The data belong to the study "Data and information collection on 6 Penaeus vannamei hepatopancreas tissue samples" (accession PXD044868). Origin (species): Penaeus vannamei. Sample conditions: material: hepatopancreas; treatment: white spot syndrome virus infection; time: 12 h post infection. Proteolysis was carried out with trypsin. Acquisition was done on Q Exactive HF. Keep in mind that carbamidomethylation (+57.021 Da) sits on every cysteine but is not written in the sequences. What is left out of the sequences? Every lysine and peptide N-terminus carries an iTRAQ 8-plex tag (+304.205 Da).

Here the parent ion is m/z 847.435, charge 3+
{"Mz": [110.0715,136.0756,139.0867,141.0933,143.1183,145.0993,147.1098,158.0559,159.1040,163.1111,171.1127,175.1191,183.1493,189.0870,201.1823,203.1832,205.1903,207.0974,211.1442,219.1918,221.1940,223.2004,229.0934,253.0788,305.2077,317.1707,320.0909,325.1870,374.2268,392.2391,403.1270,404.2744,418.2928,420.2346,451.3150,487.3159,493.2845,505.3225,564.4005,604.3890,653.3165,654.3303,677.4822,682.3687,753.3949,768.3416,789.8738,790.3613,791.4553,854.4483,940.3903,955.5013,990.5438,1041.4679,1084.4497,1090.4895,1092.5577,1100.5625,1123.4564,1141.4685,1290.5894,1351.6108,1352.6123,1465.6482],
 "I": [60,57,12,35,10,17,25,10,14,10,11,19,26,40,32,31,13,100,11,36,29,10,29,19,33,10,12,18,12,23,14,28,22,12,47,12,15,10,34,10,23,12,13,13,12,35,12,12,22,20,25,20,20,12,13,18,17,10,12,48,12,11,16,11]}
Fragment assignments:
- 175.1191: y1
- 682.3687: y6
- 753.3949: y7
- 854.4483: y8
- 955.5013: y9
- 1092.5577: y10
- 418.2928: b1
- 505.3225: b2
- 990.5438: b7
- 487.3159: b2-18
- 110.0715: imm. H
First choice: LSEVAADLSEEHTTAHLAGER [0.90]
Calculated monoisotopic mass: 2539.2821 Da
Share of listed intensity explained: 16%
Bonds covered: 9 of 20
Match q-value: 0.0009
Protein: Myosin-XVIIIa (C7M84_003716, A0A423TMF8)
Location: 960-980
Species: Penaeus vannamei
Observed mass: 2539.283 Da
Order not shown by the fragments: E3-D7, L8-E11, H16-E20